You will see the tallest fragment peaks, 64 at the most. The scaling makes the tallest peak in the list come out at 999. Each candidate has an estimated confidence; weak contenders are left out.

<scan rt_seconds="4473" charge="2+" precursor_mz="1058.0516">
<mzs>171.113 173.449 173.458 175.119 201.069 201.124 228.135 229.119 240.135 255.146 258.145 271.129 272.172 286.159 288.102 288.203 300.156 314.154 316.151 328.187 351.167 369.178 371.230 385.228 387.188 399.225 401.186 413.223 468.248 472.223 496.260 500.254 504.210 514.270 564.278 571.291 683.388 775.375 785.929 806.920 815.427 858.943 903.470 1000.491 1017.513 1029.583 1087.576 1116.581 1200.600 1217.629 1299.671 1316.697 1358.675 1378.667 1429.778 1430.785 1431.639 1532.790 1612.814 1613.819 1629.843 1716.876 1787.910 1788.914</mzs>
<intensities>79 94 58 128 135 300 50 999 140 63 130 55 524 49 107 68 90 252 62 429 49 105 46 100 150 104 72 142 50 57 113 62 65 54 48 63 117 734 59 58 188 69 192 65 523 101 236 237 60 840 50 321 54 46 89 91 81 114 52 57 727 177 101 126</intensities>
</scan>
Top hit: VEVASPCLVTVNKPNYEPR
P(correct): 0.70
Other contenders: VEVASPCIVTVNKPNYEPR (0.25)
The I/L forms fit the peaks equally well.
Annotated peaks, taking the likeliest candidate:
  229.12 b2
  1217.63 y10
  775.38 y6
  1629.84 y14
  272.17 y2
  1017.51 y8
  328.19 b3
  1316.70 y11
  201.12 a2
  314.15 int. PCL
  1116.58 y9
  903.47 y7
  815.43 y14++
  1716.88 y15
  387.19 int. EVAS
  413.22 int. PCLV
  240.14 int. VAS-H2O
  201.07 int. PC
  258.15 int. VAS
  175.12 y1
  1788.91 y16 isotope
  1532.79 y13
  288.10 int. SPC
  399.23 b4
  1787.91 y16
  1430.79 y12 isotope
  300.16 int. EVA
  1429.78 y12
  171.11 int. VA
  401.19 int. SPCL
  858.94 y15++
  1000.49 y8-NH3
  504.21 int. PNYE
  255.15 y2-NH3
  1200.60 y10-NH3
  1613.82 y14-NH3 isotope
  514.27 int. PCLVT
  1612.81 y14-NH3
  1299.67 y11-NH3
  468.25 b5-H2O
  564.28 y4
  371.23 a4

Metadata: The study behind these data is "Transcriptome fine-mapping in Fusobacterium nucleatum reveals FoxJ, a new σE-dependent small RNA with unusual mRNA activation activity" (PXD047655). The material is from Fusobacterium nucleatum subsp. nucleatum ATCC 23726. Experimental condition: strain: ATCC 23726; material: cells; genome: NZ_CP028109.1. Proteins were proteolysed with trypsin. How were the spectra acquired? On Orbitrap Fusion, using HCD.